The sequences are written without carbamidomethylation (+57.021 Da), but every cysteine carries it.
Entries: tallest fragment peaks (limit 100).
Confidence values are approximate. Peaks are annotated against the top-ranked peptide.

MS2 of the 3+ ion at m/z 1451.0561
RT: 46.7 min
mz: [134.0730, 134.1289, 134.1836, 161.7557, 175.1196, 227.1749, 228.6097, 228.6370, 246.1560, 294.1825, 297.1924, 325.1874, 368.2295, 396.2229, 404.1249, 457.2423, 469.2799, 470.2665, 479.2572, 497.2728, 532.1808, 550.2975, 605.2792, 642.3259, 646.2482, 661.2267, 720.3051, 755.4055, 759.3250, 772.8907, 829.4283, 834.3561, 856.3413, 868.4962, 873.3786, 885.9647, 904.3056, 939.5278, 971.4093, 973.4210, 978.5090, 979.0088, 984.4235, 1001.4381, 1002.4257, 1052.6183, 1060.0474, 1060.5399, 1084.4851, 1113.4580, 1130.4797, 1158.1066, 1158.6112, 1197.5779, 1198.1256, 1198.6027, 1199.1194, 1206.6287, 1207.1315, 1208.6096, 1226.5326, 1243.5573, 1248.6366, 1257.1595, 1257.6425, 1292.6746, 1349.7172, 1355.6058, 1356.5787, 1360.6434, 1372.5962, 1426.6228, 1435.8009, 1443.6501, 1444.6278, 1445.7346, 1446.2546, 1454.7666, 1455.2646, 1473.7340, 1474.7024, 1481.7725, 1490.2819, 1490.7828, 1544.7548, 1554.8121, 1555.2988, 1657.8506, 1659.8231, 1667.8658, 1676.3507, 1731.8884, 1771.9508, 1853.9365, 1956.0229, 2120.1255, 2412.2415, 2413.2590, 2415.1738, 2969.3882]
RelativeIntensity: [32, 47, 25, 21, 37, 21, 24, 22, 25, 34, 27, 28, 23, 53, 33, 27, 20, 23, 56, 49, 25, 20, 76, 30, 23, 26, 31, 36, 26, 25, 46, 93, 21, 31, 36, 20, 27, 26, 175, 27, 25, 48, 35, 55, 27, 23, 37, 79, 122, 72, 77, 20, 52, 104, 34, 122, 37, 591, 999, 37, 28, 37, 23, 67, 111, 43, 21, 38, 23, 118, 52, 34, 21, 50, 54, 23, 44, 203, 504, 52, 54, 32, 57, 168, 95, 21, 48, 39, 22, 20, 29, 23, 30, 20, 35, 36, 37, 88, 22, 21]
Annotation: 175.1196 [y1 +R]; 246.1560 [y2 +A]; 605.2792 [y5 +MNN]; 720.3051 [y6 +D]; 834.3561 [y7 +N]; 971.4093 [y8 +H]; 1084.4851 [y9 +L]; 1197.5779 [y10 +L]; 1360.6434 [y11 +Y]; 1473.7340 [y12 +L]; 1544.7548 [y13 +A]; 772.8907 [y13++]; 1657.8506 [y14 +L]; 829.4283 [y14++]; 885.9647 [y15++ +L]; 1956.0229 [y17 +GQ]; 978.5090 [y17++]; 1060.0474 [y18++ +Y]; 1158.1066 [y20++ +PV]; 2412.2415 [y21 +P]; 1206.6287 [y21++]; 1257.1595 [y22++ +T]; 1292.6746 [y23++ +A]; 1454.7666 [y27++]; 1490.2819 [y28++ +A]; 1554.8121 [y29++ +E]; 227.1749 [b2 +LL]; 470.2665 [b4 +DQ]; 759.3250 [b6 +CE]; 873.3786 [b7 +N]; 1001.4381 [b8 +Q]; 1130.4797 [b9 +E]; 1243.5573 [b10 +L]; 1372.5962 [b11 +E]; 1443.6501 [b12 +A]; 1198.1256 [y21-NH3++]; 1248.6366 [y22-NH3++]; 1445.7346 [y27-H2O++]; 1446.2546 [y27-NH3++]; 1481.7725 [y28-NH3++]; 856.3413 [b7-NH3]; 984.4235 [b8-NH3]; 1113.4580 [b9-NH3]; 1226.5326 [b10-NH3]; 1426.6228 [b12-NH3]; 294.1825 [internal PPV]; 325.1874 [internal PGGI]; 396.2229 [internal PGGIA]; 404.1249 [internal DQC]; 457.2423 [internal PPVY]; 497.2728 [internal PGGIAT]; 532.1808 [internal QCEN]; 642.3259 [internal PPVYGQ]; 979.0088 [y17++ isotope]; 1060.5399 [y18++ isotope]; 1158.6112 [y20++ isotope]; 1207.1315 [y21++ isotope]; 1455.2646 [y27++ isotope]; 1490.7828 [y28++ isotope]; 2413.2590 [y21 isotope]
Leading candidate: LLDQCENQELEAPGGIATPPVYGQLLALYLLHNDMNNAR 0.99
Calculated monoisotopic mass: 4350.1413 Da
Error: +1.2 ppm
Bond coverage: 28 of 38
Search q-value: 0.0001
Measured neutral mass: 4350.146 Da

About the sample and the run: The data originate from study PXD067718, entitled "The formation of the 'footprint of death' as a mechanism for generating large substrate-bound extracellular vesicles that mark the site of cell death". This one is from Homo sapiens. The study describes a substrate-bound membranous 'footprint of death' (FOOD) left by retracting apoptotic cells, which vesicularises into large extracellular vesicles. Label-free proteomics compared proteins in FOOD enriched in situ from A431 cells after apoptosis induction with proteins in apoptotic cells. Each sample was separated by gel electrophoresis into 10 bands analysed separately. Recorded for this sample: strain: A431; treatment: BH3-mimetic cocktail (ABT-737 plus S63845); dose: 2.5 µM ABT-737, 0.5 µM S63845. Proteins were proteolysed with trypsin. MS instrument: Orbitrap Eclipse | fragmentation: HCD.